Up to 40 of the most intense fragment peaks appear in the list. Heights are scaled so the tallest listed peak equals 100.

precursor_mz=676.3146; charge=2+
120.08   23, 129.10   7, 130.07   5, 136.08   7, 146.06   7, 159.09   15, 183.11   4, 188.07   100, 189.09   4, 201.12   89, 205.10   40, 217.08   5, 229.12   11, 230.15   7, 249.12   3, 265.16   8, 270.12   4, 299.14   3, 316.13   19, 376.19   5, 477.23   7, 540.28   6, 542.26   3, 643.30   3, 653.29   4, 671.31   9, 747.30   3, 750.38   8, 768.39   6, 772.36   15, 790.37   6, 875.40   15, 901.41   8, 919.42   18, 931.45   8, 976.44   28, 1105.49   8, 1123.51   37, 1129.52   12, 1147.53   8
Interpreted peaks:
ion	m/z
y1 +W	205.10
y5	747.30
y6 +K	875.40
y7 +T	976.44
y8 +F	1123.51
b2 +DL	229.12
b3 +F	376.19
b4 +T	477.23
b6 +KY	768.39
b7 +Y	931.45
b9 +SE	1147.53
y2-H2O	316.13
y8-H2O	1105.49
b6-H2O	750.38
b9-H2O	1129.52
a2	201.12
SE-CO internal	189.09
SE internal	217.08
TK internal	230.15
FT internal	249.12
FTKY internal	540.28
KYYS internal	542.26
imm F	120.08
imm Y	136.08
imm W	159.09
Proposed peptide: DLFTKYYSEW, 99%
PTMs: none
Elemental formula: C66H86N12O19
Precursor mass error: +1.1 ppm
Cleavages seen: 7 of 9
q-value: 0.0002
Taxon: Homo sapiens

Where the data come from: This sample is of Homo sapiens origin. The sample: material: primary tumor tissue (large intestine); clinical group: colorectal adenocarcinoma; extract: HLA class I peptides (W6/32 immunoprecipitation). The peptides went into the measurement without being digested by a protease. Data were collected on Orbitrap Ascend.